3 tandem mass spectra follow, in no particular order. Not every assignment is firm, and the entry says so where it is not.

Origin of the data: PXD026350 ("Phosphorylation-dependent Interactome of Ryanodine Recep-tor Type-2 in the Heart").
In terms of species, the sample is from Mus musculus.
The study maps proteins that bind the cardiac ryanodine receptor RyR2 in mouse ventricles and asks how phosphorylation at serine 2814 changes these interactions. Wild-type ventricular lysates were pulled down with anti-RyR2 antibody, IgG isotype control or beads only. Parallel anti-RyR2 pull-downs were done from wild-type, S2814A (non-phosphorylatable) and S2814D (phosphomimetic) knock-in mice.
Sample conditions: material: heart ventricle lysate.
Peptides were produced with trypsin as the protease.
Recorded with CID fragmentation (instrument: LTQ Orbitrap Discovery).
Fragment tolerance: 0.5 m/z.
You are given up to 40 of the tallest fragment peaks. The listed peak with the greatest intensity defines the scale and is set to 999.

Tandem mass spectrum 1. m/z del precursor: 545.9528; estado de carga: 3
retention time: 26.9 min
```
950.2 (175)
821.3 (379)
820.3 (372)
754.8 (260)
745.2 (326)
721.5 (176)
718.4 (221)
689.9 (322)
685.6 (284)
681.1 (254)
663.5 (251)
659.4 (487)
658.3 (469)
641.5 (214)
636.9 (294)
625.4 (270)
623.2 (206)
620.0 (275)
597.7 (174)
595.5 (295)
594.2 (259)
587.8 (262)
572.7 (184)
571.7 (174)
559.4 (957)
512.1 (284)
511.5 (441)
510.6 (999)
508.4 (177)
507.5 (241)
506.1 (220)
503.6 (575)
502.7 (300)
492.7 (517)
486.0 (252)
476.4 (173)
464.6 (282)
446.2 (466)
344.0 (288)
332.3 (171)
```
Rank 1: [Carbamidomethyl]-AEKKGDEYVINGQK
Certainty: fair
Alternatives: AE[Carbamidomethyl]KKGDEYVINGQK (speculative)
Ions assigned for the first candidate: 559.4 is y5, 503.6 is y13+++, 658.3 is y6, 446.2 is y4, 821.3 is y7, 745.2 is b13++, 689.9 is y12++, 754.8 is y13++, 332.3 is y3

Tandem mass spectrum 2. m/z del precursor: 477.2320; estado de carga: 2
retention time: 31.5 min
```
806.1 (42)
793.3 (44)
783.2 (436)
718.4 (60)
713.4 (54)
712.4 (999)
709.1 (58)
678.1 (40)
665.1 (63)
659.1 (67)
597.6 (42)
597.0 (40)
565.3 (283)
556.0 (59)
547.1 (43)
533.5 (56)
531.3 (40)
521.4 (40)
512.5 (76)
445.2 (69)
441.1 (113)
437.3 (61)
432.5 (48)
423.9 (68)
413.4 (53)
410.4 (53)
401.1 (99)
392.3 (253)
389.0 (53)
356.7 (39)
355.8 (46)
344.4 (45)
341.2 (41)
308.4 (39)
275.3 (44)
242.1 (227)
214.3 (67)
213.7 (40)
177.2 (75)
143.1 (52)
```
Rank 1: [Carbamidomethyl]-IAM[Oxidation]GAFDR
Certainty: good
Alternatives: none in contention
Ions assigned: 712.4 is y6, 783.2 is y7, 565.3 is y5, 392.3 is y7++, 242.1 is b2, 214.3 is a2, 437.3 is y3, 713.4 is y6 M+1, 143.1 is a1

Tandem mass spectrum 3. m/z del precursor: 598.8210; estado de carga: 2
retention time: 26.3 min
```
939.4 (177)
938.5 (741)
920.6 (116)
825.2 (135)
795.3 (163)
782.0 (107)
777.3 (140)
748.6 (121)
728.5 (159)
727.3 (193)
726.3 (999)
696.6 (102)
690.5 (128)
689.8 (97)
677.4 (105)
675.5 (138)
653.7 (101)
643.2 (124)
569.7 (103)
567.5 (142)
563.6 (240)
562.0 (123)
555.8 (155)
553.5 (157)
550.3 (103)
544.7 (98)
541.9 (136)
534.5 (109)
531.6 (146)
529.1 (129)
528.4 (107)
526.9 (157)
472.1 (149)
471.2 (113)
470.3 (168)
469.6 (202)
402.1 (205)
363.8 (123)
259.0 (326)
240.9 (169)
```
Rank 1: [Carbamidomethyl]-SNPDPKVPASK
Certainty: fair
Alternatives: none in contention
Ions assigned: 726.3 is y7, 938.5 is y9, 259.0 is b2, 402.1 is y4, 469.6 is y9++, 727.3 is y7 M+1, 939.4 is y9 M+1, 240.9 is b2-H2O, 795.3 is b7, 526.9 is y10++, 777.3 is b7-H2O, 363.8 is y7++